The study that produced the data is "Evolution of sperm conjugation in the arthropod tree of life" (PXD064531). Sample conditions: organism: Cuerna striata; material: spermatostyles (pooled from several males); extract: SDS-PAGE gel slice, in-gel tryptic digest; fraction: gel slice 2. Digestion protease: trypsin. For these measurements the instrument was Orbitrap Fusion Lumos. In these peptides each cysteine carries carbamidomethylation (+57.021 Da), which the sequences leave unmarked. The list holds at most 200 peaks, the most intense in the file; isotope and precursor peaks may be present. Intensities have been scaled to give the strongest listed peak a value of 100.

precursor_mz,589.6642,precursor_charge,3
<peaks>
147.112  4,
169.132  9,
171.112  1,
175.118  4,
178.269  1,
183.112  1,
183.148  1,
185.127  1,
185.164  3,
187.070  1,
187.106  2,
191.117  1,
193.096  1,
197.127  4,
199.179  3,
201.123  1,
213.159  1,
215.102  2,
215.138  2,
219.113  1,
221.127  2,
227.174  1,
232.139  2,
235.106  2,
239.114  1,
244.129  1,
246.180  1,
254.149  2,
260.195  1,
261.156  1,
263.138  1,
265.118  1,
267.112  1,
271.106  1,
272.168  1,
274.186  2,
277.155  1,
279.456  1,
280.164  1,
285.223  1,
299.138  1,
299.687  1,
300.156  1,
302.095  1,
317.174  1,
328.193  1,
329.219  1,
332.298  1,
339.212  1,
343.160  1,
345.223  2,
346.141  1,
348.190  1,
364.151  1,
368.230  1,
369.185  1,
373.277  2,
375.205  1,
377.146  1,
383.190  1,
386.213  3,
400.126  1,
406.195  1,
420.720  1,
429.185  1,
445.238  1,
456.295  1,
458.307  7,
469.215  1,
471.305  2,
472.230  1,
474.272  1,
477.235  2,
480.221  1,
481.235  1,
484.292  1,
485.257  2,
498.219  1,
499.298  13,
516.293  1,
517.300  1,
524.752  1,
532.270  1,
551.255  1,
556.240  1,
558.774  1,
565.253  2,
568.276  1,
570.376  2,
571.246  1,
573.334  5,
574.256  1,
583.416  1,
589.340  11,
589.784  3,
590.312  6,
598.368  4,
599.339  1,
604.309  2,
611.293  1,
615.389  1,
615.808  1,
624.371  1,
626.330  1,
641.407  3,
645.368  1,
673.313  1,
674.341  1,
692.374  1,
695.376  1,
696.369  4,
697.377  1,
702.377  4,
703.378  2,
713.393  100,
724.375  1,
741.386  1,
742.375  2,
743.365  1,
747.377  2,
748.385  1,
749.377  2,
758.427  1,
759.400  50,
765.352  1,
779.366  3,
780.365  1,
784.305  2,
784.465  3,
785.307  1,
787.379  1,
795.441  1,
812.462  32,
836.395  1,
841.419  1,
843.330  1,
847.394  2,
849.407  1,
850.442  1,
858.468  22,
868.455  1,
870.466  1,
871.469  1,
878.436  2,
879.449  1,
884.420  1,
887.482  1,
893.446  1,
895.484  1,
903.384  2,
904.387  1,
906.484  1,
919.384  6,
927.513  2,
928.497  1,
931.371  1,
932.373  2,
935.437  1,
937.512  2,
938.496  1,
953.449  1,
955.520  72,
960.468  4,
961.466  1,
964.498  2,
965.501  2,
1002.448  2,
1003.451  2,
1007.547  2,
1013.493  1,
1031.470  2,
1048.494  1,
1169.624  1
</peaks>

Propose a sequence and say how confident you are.
RTGAIVDVPVGEDLLGR
Confidence: 0.99

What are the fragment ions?
713.393 → b_7
955.520 → y_9
759.400 → y_7
812.462 → b_8
858.468 → y_8
499.298 → b_5
169.132 → int. VP-CO
458.307 → y_4
573.334 → y_5
696.369 → b_7-NH3
702.377 → y_6
598.368 → b_6
197.127 → int. VP
175.118 → y_1
784.465 → a_8
386.213 → b_4
199.179 → int. LL-CO
185.164 → int. IV-CO
215.102 → int. VD
742.375 → y_7-NH3
703.378 → y_6 isotope
232.139 → y_2
471.305 → a_5
345.223 → y_3
937.512 → y_9-H2O
254.149 → int. PVG
187.106 → int. VD-CO
348.190 → b_7-H2O++
741.386 → y_7-H2O
938.496 → y_9-NH3
1169.624 → y_11
498.219 → int. PVGED
227.174 → int. LL
213.159 → int. IV
328.193 → y_3-NH3
185.127 → int. AI
171.112 → int. LG
299.687 → b_6++
795.441 → b_8-NH3
187.070 → int. GE
695.376 → b_7-H2O
383.190 → int. PVGE
302.095 → int. GED
369.185 → b_4-NH3
626.330 → y_12-NH3++
697.377 → b_7-NH3 isotope